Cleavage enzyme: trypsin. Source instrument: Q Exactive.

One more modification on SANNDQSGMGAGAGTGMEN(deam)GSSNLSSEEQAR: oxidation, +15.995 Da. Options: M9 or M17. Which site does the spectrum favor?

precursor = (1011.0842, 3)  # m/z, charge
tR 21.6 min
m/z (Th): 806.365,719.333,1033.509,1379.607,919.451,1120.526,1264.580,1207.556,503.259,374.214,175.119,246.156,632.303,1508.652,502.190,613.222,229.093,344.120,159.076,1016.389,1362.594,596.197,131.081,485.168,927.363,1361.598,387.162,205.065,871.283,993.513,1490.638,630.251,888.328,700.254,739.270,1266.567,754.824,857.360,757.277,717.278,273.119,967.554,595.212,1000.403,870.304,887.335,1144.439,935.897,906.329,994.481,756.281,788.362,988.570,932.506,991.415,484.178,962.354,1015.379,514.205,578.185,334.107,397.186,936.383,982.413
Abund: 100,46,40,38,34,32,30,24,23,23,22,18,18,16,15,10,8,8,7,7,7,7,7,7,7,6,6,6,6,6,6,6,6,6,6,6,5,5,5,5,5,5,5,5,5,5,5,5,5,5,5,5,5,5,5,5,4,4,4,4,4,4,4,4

M17 accounts for y18(2+) at 935.897 and b10 at 962.354, which M9 cannot do. The site is M17, and the peptide is written SANNDQSGMGAGAGTGM(ox)EN(deam)GSSNLSSEEQAR.

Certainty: high
Peak assignments: a2 (131.081), b2 (159.076), y1 (175.119), int GM(ox) (205.065), int NN (229.093), y2 (246.156), b3 (273.119), int GM(ox)E (334.107), int NND (344.120), y3 (374.214), b4 (387.162), b5-H2O (484.178), b5-NH3 (485.168), b5 (502.190), y4 (503.259), b6-NH3 (613.222), b6 (630.251), y5 (632.303), b7-NH3 (700.254), b7 (717.278), y6 (719.333), y14(2+) (754.824), b8-H2O (756.281), b8-NH3 (757.277), y7-H2O (788.362), y7 (806.365), b9-H2O (887.335), b9-NH3 (888.328), y8 (919.451), y18(2+) (935.897), b10 (962.354), y20-NH3(2+) (991.415), b11-H2O (1015.379), b11-NH3 (1016.389), y10 (1120.526), b13-NH3 (1144.439), y11 (1207.556), y12 (1264.580), y13-H2O (1361.598), y13-NH3 (1362.594), y13 (1379.607), y14-H2O (1490.638), y14 (1508.652)